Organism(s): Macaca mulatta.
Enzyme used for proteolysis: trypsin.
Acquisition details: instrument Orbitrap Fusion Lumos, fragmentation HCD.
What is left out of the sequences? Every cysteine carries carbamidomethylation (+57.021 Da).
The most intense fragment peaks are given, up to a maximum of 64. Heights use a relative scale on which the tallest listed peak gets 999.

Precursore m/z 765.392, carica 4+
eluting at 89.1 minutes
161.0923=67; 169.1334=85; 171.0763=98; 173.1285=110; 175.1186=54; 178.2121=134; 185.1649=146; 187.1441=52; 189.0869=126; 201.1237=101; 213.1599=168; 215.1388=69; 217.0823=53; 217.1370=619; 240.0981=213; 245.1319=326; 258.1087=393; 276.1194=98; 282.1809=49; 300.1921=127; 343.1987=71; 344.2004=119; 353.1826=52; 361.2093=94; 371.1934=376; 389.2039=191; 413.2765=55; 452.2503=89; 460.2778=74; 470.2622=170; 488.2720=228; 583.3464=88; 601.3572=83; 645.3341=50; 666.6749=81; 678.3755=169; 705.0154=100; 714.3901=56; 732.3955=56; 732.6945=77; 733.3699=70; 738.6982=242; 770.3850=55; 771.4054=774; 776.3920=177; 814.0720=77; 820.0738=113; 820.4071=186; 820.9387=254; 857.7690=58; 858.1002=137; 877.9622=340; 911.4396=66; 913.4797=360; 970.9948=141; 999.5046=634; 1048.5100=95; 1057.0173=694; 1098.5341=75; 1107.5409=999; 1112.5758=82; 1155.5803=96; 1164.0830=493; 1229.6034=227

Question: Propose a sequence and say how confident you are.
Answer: STSIVIMLTDGDANVGESRPEKIQENVR
Confidence: very strong, 99%

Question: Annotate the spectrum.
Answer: 1107.5409 is y20^2; 771.4054 is y13^2; 1057.0173 is y19^2; 999.5046 is y18^2; 217.1370 is int(IM-CO); 1164.0830 is y21^2; 258.1087 is b3-H2O; 371.1934 is b4-H2O; 913.4797 is y16^2; 877.9622 is y15^2; 245.1319 is int(IM); 820.9387 is y14^2; 738.6982 is y20^3; 488.2720 is b5; 1229.6034 is y22^2; 389.2039 is b4; 820.4071 is y22^3 iso1; 776.3920 is y21^3; 470.2622 is b5-H2O; 678.3755 is y11^2; 213.1599 is int(IV); 185.1649 is int(IV-CO); 970.9948 is y17^2; 858.1002 is y23^3 iso1; 300.1921 is int(SIV); 189.0869 is b2; 344.2004 is int(VIM); 820.0738 is y22^3; 173.1285 is int(SI-CO); 201.1237 is int(SI); 705.0154 is y19^3; 276.1194 is b3; 171.0763 is b2-H2O; 1155.5803 is y21-NH3^2; 1048.5100 is y19-NH3^2; 361.2093 is a4; 583.3464 is b6-H2O; 601.3572 is b6; 666.6749 is y18^3; 1098.5341 is y20-H2O^2; 460.2778 is a5; 215.1388 is int(LT); 161.0923 is a2; 857.7690 is y23^3; 714.3901 is b7-H2O; 732.3955 is b7; 413.2765 is int(SIVI); 175.1186 is y1; 217.0823 is int(TD); 187.1441 is int(LT-CO); 645.3341 is y5; 282.1809 is int(SIV-H2O)

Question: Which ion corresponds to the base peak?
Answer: That's y20^2 at m/z 1107.5409, in other words the last 20 residues (TDGDANVGESRPEKIQENVR), charge 2+.

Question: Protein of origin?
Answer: Inter-alpha-trypsin inhibitor heavy chain H3 (ITIH3, F7GAT4), residues 386 to 413; it is shared, with other genes numbering 1.

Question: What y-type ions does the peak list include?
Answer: y1, y5, y11, y13, y14, y15, y16, y17, y18, y19, y20, y21, y22 and y23.

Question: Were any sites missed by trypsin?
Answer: Total missed: 1 (after K22).